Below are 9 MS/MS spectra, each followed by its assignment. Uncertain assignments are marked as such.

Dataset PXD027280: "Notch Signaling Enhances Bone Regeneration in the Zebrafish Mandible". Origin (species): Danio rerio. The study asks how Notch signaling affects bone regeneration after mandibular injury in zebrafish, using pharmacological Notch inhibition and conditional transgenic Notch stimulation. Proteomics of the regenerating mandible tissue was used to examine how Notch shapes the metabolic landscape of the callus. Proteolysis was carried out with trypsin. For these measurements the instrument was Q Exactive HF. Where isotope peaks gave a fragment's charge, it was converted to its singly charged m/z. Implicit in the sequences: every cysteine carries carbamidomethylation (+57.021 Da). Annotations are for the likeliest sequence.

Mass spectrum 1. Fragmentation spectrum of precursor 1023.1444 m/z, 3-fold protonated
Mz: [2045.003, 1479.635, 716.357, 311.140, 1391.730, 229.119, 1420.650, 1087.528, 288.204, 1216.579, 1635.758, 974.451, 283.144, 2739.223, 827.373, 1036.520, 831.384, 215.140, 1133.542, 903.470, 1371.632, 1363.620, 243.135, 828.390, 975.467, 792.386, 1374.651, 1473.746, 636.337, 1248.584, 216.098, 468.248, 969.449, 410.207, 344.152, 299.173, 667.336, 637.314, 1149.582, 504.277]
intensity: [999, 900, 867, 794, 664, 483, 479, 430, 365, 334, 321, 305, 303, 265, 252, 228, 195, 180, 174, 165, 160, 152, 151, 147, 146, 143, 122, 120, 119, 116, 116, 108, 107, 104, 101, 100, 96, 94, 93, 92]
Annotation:
ion	m/z
y2	288.204
y4	504.277
y6	716.357
y7	831.384
y12	1479.635
y21^2	1248.584
b2	229.119
b12-H2O	1371.632
int. ALN	299.173
Proposed peptides:
1) DLVDEDLYQALNAKPDCYIDPDTDLR, 90%

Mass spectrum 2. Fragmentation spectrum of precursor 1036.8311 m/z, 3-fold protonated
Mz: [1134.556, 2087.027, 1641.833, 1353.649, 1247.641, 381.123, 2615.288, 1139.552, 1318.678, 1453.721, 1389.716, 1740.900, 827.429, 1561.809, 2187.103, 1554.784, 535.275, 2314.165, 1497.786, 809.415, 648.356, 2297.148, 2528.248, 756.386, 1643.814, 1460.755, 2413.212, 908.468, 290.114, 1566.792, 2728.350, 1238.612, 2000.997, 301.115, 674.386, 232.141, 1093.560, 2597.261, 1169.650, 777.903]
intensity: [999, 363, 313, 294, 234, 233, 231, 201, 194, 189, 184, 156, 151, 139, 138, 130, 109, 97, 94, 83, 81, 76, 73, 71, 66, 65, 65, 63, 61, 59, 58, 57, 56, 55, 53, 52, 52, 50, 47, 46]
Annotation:
ion	m/z
y5	535.275
y6	648.356
y11	1169.650
y14	1497.786
y15	1554.784
y15^2	777.903
y16	1641.833
y17	1740.900
y20	2087.027
y21^2	1093.560
y22	2314.165
y23	2413.212
y24	2528.248
y25	2615.288
y26	2728.350
b3	381.123
y22-NH3	2297.148
y25-H2O	2597.261
Proposed peptides:
1) YGCLSDVQVSCVVSGPCAAHSLIITTEGK, 99%

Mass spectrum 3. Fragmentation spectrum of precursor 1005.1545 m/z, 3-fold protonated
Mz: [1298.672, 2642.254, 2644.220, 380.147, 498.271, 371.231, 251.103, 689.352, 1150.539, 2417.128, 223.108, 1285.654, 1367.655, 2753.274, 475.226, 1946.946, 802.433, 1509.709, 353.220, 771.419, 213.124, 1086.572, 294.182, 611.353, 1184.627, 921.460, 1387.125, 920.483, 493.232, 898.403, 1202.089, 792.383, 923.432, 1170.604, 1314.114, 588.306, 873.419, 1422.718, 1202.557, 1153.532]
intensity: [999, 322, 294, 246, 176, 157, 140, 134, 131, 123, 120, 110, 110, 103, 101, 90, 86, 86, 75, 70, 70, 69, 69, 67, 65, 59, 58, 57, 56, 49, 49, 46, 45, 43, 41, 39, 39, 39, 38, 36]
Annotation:
ion	m/z
y2	294.182
y4	498.271
y5	611.353
y11	1170.604
y12	1285.654
y13	1422.718
y14	1509.709
y16^2	873.419
y22	2417.128
b3	371.231
b12	1367.655
b3-H2O	353.220
Proposed peptides:
1) KIEPELQDDAEVHSHDSSTNGLIGFFK, 90%

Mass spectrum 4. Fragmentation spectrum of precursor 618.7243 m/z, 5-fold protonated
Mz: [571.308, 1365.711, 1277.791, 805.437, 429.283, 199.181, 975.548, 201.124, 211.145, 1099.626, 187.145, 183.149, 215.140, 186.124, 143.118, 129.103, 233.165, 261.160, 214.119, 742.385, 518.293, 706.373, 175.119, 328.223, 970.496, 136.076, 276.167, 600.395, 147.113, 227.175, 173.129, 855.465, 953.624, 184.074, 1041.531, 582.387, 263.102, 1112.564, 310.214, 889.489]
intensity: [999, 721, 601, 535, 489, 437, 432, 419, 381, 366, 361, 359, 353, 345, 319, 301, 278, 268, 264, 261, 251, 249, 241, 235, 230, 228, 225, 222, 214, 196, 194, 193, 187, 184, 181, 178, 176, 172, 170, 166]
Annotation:
ion	m/z
y1	175.119
y2	276.167
y4	518.293
y6	742.385
y7	855.465
y8	970.496
y9	1041.531
y10	1112.564
y13	1365.711
b2-H2O	184.074
int. PLV	310.214
Proposed peptides:
1) NSPLVSELSLFDIAHTPGVAADLSHIETR, 90%

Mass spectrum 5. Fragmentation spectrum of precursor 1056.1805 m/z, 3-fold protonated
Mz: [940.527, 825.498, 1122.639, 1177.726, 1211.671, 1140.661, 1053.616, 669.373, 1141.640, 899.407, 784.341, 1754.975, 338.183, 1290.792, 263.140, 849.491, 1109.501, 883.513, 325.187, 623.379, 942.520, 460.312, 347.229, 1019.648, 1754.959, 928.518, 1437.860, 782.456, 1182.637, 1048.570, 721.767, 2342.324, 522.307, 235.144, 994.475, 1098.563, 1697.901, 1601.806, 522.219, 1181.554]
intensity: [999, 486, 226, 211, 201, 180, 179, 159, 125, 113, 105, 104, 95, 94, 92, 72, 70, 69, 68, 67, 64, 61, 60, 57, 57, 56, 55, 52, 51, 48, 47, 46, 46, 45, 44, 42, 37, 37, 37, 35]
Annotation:
ion	m/z
y2	338.183
y4	522.307
y5	669.373
y6	782.456
y7	883.513
y8	940.527
y9	1053.616
y10	1140.661
y11	1211.671
b2	263.140
b6	784.341
b8	994.475
b9	1109.501
y10-H2O	1122.639
a2	235.144
Proposed peptides:
1) YVVCFDPLDGSSNIDCLASIGTIFAIYR, 90%

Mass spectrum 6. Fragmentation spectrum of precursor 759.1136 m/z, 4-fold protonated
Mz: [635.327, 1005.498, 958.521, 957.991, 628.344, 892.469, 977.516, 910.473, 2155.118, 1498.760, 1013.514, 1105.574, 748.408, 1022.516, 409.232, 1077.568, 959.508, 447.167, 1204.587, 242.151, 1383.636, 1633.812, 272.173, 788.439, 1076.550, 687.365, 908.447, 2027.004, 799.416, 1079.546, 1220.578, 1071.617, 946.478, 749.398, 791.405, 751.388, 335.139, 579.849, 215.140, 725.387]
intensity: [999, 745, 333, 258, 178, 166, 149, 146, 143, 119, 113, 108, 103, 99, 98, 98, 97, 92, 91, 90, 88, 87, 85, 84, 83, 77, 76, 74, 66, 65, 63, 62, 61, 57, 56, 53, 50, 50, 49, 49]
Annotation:
ion	m/z
y2	272.173
y3	409.232
y5	635.327
y6	748.408
y7	908.447
y8	1005.498
y10	1220.578
y11	1383.636
y13	1633.812
y16^2	957.991
y17-NH3^2	1013.514
int. LQ	242.151
Proposed peptides:
1) ADMCGTEILQPLAHIYSQPCIPEHPR, 90%

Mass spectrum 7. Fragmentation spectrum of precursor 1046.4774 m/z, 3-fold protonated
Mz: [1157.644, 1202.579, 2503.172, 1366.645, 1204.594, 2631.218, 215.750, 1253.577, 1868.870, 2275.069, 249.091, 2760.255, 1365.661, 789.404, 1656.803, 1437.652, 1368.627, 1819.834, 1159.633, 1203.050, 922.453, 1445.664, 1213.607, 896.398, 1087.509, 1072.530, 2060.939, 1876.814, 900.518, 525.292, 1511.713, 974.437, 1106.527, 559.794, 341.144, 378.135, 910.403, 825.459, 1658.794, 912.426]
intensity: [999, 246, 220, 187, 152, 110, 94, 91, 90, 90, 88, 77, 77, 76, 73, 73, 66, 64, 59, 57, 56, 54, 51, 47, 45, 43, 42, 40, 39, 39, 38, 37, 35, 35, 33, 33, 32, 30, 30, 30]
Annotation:
ion	m/z
y7	922.453
y11	1366.645
y12	1437.652
y23	2631.218
y24	2760.255
b2	249.091
b3	378.135
Proposed peptides:
1) M(ox)TEEEVETLLAGHEDANGCINYEELVR, 60%
2) another sequence or form, 40%

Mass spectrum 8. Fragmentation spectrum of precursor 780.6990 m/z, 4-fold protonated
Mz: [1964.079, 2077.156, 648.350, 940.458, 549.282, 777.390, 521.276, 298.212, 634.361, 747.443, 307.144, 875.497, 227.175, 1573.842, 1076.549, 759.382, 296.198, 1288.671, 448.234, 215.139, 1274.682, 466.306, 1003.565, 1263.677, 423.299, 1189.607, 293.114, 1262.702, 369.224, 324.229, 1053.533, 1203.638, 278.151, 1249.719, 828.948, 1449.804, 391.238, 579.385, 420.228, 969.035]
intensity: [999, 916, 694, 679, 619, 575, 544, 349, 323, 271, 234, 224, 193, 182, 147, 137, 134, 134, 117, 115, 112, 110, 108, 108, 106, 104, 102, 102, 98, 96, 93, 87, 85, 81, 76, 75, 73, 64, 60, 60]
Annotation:
ion	m/z
y2	307.144
y3	420.228
y4	521.276
y5	634.361
y6	747.443
y7	875.497
y8	1003.565
y10	1203.638
y11	1274.682
b3	298.212
b6-H2O	579.385
int. PLL	324.229
int. VPLL	423.299
Proposed peptides:
1) AILLSVPLLVVDNKQEIAEAQQLITICK, 90%

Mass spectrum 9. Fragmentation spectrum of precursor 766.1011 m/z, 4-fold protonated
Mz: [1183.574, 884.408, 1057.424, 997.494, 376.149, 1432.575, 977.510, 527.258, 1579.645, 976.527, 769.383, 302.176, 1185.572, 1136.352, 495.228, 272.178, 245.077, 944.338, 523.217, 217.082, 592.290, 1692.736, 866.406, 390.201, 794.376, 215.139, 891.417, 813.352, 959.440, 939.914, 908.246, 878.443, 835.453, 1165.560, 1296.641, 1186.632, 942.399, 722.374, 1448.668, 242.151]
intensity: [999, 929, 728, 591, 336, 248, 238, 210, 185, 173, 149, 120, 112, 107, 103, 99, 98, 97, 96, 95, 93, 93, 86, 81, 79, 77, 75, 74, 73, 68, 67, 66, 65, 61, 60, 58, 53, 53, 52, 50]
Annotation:
ion	m/z
y4	390.201
y5	527.258
y7	769.383
y8	884.408
y9	997.494
y10	1183.574
y10^2	592.290
y11	1296.641
y12^2	722.374
b16^2	939.914
y8-H2O	866.406
y10-H2O	1165.560
int. DE-CO	217.082
int. DE	245.077
int. PYD	376.149
int. PYDF	523.217
Proposed peptides:
1) SVDEGFDQHDIPYDFIWLDIEHADGK, 90%